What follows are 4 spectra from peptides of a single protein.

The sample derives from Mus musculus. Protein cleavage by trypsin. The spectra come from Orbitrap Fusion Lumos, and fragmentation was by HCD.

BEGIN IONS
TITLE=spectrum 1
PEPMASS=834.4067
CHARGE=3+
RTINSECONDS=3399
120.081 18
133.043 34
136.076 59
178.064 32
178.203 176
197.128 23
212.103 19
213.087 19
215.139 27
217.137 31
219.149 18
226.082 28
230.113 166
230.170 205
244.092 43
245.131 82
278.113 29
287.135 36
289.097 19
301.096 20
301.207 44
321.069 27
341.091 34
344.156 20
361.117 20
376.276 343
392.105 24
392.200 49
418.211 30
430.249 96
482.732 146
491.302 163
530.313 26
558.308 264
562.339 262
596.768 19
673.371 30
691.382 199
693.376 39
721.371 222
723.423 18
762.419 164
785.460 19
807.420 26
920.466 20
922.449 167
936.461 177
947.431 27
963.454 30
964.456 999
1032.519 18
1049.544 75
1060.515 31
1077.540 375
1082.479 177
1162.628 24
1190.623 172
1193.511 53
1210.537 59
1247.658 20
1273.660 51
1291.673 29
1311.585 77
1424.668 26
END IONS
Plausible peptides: {"[+229.1629]-AEQYNEILTQC[+57.0215]C[+57.0215]AEADK[+229.1629]": "secure"}
Fragment assignments: 376.276 -> y1 | 491.302 -> y2 | 562.339 -> y3 | 691.382 -> y4 | 762.419 -> y5 | 922.449 -> y6 | 1082.479 -> y7 | 1210.537 -> y8 | 1311.585 -> y9 | 1424.668 -> y10 | 301.207 -> b1 | 430.249 -> b2 | 558.308 -> b3 | 721.371 -> b4 | 964.456 -> b6 | 1077.540 -> b7 | 1190.623 -> b8 | 1291.673 -> b9 | 673.371 -> y4-H2O | 1193.511 -> y8-NH3 | 596.768 -> y8-H2O^2 | 963.454 -> y14-H2O^2 | 947.431 -> b6-NH3 | 1060.515 -> b7-NH3 | 1273.660 -> b9-H2O | 530.313 -> a3 | 693.376 -> a4 | 936.461 -> a6 | 1049.544 -> a7 | 1162.628 -> a8 | 197.128 -> internal LT-H2O | 212.103 -> internal TQ-H2O | 215.139 -> internal LT | 226.082 -> internal NE-H2O | 230.113 -> internal TQ | 244.092 -> internal NE | 278.113 -> internal YN | 289.097 -> internal QC[+57.0215] | 321.069 -> internal C[+57.0215]C[+57.0215] | 361.117 -> internal C[+57.0215]AE | 392.105 -> internal C[+57.0215]C[+57.0215]A | 133.043 -> imm C(cam) | 136.076 -> imm Y | 230.170 -> cleaved tag

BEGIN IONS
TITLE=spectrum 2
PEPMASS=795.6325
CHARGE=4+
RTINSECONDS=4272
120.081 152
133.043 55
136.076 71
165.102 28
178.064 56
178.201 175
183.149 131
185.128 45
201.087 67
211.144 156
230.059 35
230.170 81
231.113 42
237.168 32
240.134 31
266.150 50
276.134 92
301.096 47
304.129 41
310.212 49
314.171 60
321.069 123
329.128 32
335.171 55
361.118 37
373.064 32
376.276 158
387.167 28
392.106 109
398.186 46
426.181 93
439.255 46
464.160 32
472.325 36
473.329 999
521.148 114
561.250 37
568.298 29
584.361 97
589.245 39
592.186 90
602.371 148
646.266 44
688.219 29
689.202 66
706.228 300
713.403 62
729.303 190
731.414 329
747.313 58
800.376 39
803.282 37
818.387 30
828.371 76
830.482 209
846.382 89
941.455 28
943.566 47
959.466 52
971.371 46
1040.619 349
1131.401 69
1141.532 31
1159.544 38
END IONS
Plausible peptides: {"C[+57.0215]C[+57.0215]AEANPPAC[+57.0215]YGTVLAEFQPLVEEPK[+229.1629]": "secure"}
Fragment assignments: 376.276 -> y1 | 473.329 -> y2 | 237.168 -> y2^2 | 602.371 -> y3 | 731.414 -> y4 | 830.482 -> y5 | 943.566 -> y6 | 1040.619 -> y7 | 321.069 -> b2 | 392.106 -> b3 | 521.148 -> b4 | 592.186 -> b5 | 706.228 -> b6 | 803.282 -> b7 | 971.371 -> b9 | 1131.401 -> b10 | 584.361 -> y3-H2O | 713.403 -> y4-H2O | 688.219 -> b6-H2O | 689.202 -> b6-NH3 | 133.043 -> a1 | 183.149 -> internal PL-CO | 185.128 -> internal LA | 201.087 -> internal AE | 211.144 -> internal PL | 266.150 -> internal PPA | 276.134 -> internal FQ | 310.212 -> internal PLV | 314.171 -> internal LAE | 329.128 -> internal PAC[+57.0215] | 361.118 -> internal C[+57.0215]AE | 426.181 -> internal PPAC[+57.0215] | 439.255 -> internal PLVE | 568.298 -> internal PLVEE | 589.245 -> internal PPAC[+57.0215]Y | 646.266 -> internal PPAC[+57.0215]YG | 120.081 -> imm F | 136.076 -> imm Y | 230.170 -> cleaved tag

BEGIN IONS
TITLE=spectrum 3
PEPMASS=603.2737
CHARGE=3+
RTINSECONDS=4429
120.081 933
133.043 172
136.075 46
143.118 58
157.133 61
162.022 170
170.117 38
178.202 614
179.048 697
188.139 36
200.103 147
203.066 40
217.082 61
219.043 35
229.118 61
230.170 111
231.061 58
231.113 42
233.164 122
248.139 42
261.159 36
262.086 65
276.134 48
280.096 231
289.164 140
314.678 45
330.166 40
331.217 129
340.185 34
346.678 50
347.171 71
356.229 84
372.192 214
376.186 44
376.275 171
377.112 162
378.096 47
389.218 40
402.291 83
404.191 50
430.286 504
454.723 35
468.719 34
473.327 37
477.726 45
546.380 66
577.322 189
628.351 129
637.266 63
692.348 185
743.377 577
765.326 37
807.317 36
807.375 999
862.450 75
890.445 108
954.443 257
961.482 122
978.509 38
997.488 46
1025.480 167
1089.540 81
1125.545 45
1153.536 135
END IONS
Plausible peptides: {"[+229.1629]-TVM[+15.9949]DDFAQFLDTC[+57.0215]": "secure"}
Fragment assignments: 179.048 -> y1 | 280.096 -> y2 | 331.217 -> b1 | 430.286 -> b2 | 577.322 -> b3 | 692.348 -> b4 | 807.375 -> b5 | 954.443 -> b6 | 1025.480 -> b7 | 1153.536 -> b8 | 262.086 -> y2-H2O | 377.112 -> y3-H2O | 637.266 -> y5-H2O | 765.326 -> y6-H2O | 628.351 -> b4-CH4SO | 743.377 -> b5-CH4SO | 890.445 -> b6-CH4SO | 961.482 -> b7-CH4SO | 1089.540 -> b8-CH4SO | 402.291 -> a2 | 997.488 -> a7 | 1125.545 -> a8 | 200.103 -> internal AQ | 203.066 -> internal DD-CO | 217.082 -> internal DT | 229.118 -> internal LD | 231.061 -> internal DD | 233.164 -> internal FL-CO | 248.139 -> internal QF-CO | 261.159 -> internal FL | 276.134 -> internal QF | 330.166 -> internal LDT | 347.171 -> internal FAQ | 376.186 -> internal FLD | 378.096 -> internal M[+15.9949]DD | 389.218 -> internal QFL | 120.081 -> imm F | 133.043 -> imm C(cam) | 230.170 -> cleaved tag

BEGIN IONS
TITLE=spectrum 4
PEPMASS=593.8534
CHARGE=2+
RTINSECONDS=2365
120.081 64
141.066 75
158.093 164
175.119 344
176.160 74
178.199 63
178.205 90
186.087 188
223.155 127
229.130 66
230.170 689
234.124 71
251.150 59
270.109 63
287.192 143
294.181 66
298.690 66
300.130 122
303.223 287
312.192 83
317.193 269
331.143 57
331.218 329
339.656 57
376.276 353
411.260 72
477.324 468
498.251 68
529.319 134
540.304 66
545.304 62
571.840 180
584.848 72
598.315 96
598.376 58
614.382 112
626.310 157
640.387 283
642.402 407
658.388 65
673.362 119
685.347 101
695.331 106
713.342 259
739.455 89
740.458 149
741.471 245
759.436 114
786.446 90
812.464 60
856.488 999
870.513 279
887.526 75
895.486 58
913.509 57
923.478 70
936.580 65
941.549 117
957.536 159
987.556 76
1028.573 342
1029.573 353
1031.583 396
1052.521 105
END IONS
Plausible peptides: {"[+229.1629]-TPTLVEAAR": "secure"}
Fragment assignments: 175.119 -> y1 | 317.193 -> y3 | 545.304 -> y5 | 658.388 -> y6 | 759.436 -> y7 | 856.488 -> y8 | 331.218 -> b1 | 529.319 -> b3 | 642.402 -> b4 | 741.471 -> b5 | 870.513 -> b6 | 941.549 -> b7 | 158.093 -> y1-NH3 | 229.130 -> y2-NH3 | 303.223 -> a1 | 584.848 -> precursor-H2O^2 | 294.181 -> internal PTL-H2O | 312.192 -> internal PTL | 411.260 -> internal PTLV | 540.304 -> internal PTLVE | 230.170 -> cleaved tag

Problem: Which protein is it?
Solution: Albumin (Alb, P07724).

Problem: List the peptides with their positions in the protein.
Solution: AEQYNEILTQCCAEADK (182-198), CCAEANPPACYGTVLAEFQPLVEEPK (384-409), TPTLVEAAR (444-452), TVMDDFAQFLDTC (570-582).

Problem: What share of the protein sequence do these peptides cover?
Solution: They cover 11% of the protein, 65 of its 608 residues.